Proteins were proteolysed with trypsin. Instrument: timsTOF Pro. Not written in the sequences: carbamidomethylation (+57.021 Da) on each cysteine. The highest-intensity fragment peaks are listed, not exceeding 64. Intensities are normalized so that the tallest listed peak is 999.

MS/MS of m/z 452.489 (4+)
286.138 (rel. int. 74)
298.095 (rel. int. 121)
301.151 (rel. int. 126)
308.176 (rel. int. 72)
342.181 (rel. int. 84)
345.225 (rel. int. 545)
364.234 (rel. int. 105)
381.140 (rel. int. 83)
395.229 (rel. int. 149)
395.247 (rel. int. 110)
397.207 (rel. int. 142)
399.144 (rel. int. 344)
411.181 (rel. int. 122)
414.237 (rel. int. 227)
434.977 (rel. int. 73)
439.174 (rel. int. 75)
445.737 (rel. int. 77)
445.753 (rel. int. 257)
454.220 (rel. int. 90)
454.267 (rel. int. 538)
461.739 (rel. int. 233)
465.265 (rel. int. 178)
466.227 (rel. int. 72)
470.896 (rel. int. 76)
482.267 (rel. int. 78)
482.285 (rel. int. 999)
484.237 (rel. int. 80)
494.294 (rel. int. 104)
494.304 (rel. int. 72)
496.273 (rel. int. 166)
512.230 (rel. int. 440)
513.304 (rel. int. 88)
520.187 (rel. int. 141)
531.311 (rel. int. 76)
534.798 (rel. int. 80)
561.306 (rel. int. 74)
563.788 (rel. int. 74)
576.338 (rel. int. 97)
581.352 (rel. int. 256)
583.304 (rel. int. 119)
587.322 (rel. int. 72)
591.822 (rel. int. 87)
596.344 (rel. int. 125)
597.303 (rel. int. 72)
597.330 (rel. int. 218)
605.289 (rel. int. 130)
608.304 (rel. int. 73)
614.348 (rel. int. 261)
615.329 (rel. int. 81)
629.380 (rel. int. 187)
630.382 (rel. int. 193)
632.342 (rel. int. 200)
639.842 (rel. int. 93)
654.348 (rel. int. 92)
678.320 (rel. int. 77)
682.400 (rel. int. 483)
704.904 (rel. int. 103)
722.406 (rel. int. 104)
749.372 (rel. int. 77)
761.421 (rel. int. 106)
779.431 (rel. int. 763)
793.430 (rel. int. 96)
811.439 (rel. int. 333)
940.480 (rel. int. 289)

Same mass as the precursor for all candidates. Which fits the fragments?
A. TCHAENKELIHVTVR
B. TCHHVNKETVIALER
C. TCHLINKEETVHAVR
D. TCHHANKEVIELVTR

Candidate C, TCHLINKEETVHAVR.

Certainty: 99%
Annotation:
298.095,int. CH
345.225,y3
364.234,int. HLI
381.140,b3-H2O
399.144,b3
411.181,int. CHL
461.739,y8-H2O(2+)
465.265,y4-NH3
482.285,y4
484.237,a4
512.230,b4
534.798,y9(2+)
581.352,y5
583.304,y10-NH3(2+)
591.822,y10(2+)
605.289,b10-NH3(2+)
639.842,y11-NH3(2+)
682.400,y6
704.904,y12(2+)
793.430,y7-H2O
811.439,y7
940.480,y8